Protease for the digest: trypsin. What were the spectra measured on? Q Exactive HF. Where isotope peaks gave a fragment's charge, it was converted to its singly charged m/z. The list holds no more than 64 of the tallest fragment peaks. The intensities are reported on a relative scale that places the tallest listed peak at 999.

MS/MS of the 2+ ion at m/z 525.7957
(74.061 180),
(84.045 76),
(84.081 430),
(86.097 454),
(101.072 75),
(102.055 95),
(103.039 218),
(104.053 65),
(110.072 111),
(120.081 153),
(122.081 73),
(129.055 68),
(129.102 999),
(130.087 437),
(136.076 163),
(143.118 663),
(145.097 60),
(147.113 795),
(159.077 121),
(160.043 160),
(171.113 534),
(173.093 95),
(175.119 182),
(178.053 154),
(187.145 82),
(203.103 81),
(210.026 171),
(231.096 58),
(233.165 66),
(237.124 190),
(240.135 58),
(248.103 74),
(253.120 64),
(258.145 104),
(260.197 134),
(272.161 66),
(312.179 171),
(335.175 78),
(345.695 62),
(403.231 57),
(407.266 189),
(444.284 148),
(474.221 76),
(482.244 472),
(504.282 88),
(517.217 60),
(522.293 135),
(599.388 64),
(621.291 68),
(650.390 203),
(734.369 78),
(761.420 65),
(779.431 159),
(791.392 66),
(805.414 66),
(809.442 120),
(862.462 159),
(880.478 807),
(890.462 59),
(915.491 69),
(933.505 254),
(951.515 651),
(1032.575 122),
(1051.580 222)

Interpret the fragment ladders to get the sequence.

Neutral precursor mass: 1049.577 Da, from m/z 525.7957 at charge 2+.

The y ions, taken from the C-terminus, build up from water plus a proton (19.018):
y1 147.113: +128.095 = K
y2 260.197: +113.084 = L/I
y3 407.266: +147.069 = F
y4 522.293: +115.027 = D
y5 650.390: +128.097 = K
y6 779.431: +129.041 = E
y7 880.478: +101.047 = T
y8 951.515: +71.037 = A
Step from the final y ion to the whole peptide (MH+): 99.07 = V

Stepping through the b ions from the N-terminus, beginning from a proton (1.007):
b2 171.113: +170.106 = a gap that may be A + V, or G + L/I (this step gives no order)
b3 272.161: +101.048 = T
b 791.392: +519.231 = unidentified residues
From: last b ion; to: whole peptide (MH+ - H2O); difference: 241.18 = a gap that may be K + L/I (this step gives no order)

The peptide matched here is VATEKDFLK; its mass is calculated as 1049.576 Da. Note that the steps do not separate L from I.

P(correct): 99%
Ion assignments: y1 147.11; y2 260.20; y3 407.27; y4 522.29; y5 650.39; y6 779.43; y7 880.48; y8 951.52; b2 171.11; b3 272.16; b7 791.39; y1-18 129.10; y1-17 130.09; y4-18 504.28; y6-18 761.42; y7-18 862.46; y8-18 933.51; a2 143.12; internal AT-28 145.10; internal AT 173.09; internal TE-28 203.10; internal TE 231.10; internal EK-18 240.14; internal EK 258.15; internal TEKD 474.22; imm T 74.06; imm E-18 84.05; imm K-17 84.08; imm L/I 86.10; imm E 102.06; imm F 120.08